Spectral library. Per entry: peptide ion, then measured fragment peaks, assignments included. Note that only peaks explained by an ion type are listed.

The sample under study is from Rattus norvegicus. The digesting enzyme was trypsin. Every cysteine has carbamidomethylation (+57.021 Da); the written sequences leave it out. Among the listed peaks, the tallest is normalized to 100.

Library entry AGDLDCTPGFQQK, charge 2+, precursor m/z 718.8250
```
120.081 [18.91] Imm-F
129.066 [29.69] b2
129.102 [33.40] y1-H2O
130.086 [22.27] y1-NH3
133.043 [13.92] Imm-C(cam)
147.112 [24.17] y1
201.123 [27.73] int DL-CO
229.118 [18.32] int DL
244.092 [100.00] b3
258.144 [15.73] y2-NH3
262.085 [6.46] int CT
385.218 [18.47] y3-H2O
386.202 [23.38] y3-NH3
430.206 [20.74] int PGFQ
550.297 [9.69] y4
558.265 [13.65] int PGFQQ
687.342 [11.48] y6-NH3
704.370 [71.53] y6
805.415 [15.50] y7
965.450 [11.38] y8
1080.469 [14.78] y9
```
Confidence in the match: 0.99

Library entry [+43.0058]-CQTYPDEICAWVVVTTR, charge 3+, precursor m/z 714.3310
```
101.071 [16.04] Imm-Q
102.055 [11.83] Imm-E
133.043 [91.75] Imm-C(cam)
136.075 [27.76] Imm-Y
159.091 [100.00] Imm-W
175.118 [32.62] y1
176.048 [44.60] a1
185.091 [16.31] int PD-CO
204.043 [90.48] b1
212.102 [35.11] int QT-H2O
213.086 [47.46] int PD
230.113 [11.80] int QT
232.074 [14.20] int CA
332.101 [19.24] b2
342.128 [63.53] int PDE
360.185 [12.50] y3-NH3
377.213 [29.98] y3
415.138 [65.09] b3-H2O
418.153 [17.18] int CAW
433.149 [24.89] b3
455.213 [23.08] int PDEI
476.281 [39.79] y4
575.349 [93.51] y5
578.201 [18.38] b4-H2O
674.417 [66.70] y6
860.496 [53.42] y7
931.533 [37.35] y8
1091.563 [48.58] y9
```
Confidence in the match: 0.90

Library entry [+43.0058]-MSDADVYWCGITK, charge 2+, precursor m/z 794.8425
```
104.053 [100.00] Imm-M
129.102 [32.86] y1-H2O
136.075 [34.42] Imm-Y
147.058 [59.33] a1
147.112 [8.55] y1
159.091 [25.20] Imm-W
175.053 [98.10] b1
203.066 [26.12] int SD
248.160 [46.53] y2
302.097 [16.56] int DAD
350.149 [20.12] int YW
359.100 [14.82] b3-H2O
377.111 [15.61] b3
389.130 [57.91] int SDAD
404.137 [18.16] int WCG
418.265 [41.65] y4
563.174 [20.51] b5
578.295 [40.38] y5
764.372 [23.35] y6
927.440 [24.90] y7
```
Confidence in the match: 0.85

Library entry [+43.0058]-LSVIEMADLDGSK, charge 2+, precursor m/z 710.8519
```
129.102 [90.81] a1
147.112 [18.54] y1
157.097 [66.90] b1
216.133 [13.46] a2
226.118 [100.00] b2-H2O
234.144 [13.57] y2
243.133 [19.63] int IE
244.128 [61.00] b2
291.166 [60.61] y3
318.110 [15.82] int MAD
325.186 [84.14] b3-H2O
343.196 [42.78] b3
406.191 [36.38] y4
456.281 [14.69] b4
519.274 [35.31] y5
634.301 [21.12] y6
705.337 [16.45] y7
836.379 [21.64] y8
965.422 [35.28] y9
1078.500 [31.04] y10
```
Confidence in the match: 0.90